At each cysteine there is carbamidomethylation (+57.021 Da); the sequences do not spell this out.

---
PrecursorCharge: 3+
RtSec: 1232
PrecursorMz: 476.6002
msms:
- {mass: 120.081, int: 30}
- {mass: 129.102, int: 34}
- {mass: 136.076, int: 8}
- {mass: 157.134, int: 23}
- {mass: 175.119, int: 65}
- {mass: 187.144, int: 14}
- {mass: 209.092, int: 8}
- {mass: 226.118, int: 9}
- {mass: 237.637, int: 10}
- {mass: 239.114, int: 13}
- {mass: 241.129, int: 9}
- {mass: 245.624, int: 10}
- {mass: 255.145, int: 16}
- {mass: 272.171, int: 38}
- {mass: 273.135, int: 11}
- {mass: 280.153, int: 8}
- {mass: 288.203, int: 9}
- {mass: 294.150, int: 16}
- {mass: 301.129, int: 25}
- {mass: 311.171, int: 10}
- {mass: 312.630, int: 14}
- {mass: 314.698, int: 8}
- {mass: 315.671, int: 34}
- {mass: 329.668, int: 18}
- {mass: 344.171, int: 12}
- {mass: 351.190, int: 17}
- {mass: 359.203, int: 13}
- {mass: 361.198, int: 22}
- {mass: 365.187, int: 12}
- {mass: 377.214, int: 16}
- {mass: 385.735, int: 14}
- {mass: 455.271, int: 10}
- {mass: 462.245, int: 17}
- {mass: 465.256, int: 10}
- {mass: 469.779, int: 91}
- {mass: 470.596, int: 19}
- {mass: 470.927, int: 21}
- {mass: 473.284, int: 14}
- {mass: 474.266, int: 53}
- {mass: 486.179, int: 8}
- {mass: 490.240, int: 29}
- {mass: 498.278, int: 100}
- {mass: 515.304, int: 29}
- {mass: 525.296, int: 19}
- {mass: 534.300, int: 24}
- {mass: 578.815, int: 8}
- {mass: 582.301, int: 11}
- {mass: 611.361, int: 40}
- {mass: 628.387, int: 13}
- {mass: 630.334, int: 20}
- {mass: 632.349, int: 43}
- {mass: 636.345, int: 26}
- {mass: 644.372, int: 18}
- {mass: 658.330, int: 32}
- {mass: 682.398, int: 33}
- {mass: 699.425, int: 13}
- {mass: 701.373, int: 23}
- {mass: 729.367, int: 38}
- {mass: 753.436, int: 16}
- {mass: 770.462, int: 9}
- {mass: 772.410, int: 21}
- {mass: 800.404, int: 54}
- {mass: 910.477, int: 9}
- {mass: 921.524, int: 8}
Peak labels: y1 +R = 175.119, y2 +P = 272.171, y4 +SR = 515.304, y5 +I = 628.387, y5++ = 314.698, y6 +A = 699.425, y7 +A = 770.462, y7++ = 385.735, y9++ +PA = 469.779, y10++ +E = 534.300, b3 +FGR = 361.198, b4 +E = 490.240, b4++ = 245.624, b5++ +P = 294.150, b6 +A = 658.330, b6++ = 329.668, b7 +A = 729.367, b7++ = 365.187, b8 +A = 800.404, b11++ +ISR = 578.815, y2-NH3 = 255.145, y4-NH3 = 498.278, y5-NH3 = 611.361, y6-NH3 = 682.398, y7-NH3 = 753.436, y9-NH3 = 921.524, y10-H2O++ = 525.296, y12-NH3++ = 632.349, b3-NH3 = 344.171, a4 = 462.245, a6 = 630.334, a7 = 701.373, a8 = 772.410, prec-H2O+++ = 470.596, prec-NH3+++ = 470.927, int. PAAA = 311.171, imm. F = 120.081
First choice: FGREPAAAISRPR (confident, 99%)
PTMs: none | Mass error: -0.4 ppm | Cleavages seen: 9 of 12 | From protein: Drebrin-like protein (DBNL, Q9UJU6) | Species: Homo sapiens | Precursor neutral mass: 1426.779 Da

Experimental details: The sample originates from Homo sapiens. Note that fragmentation was by HCD.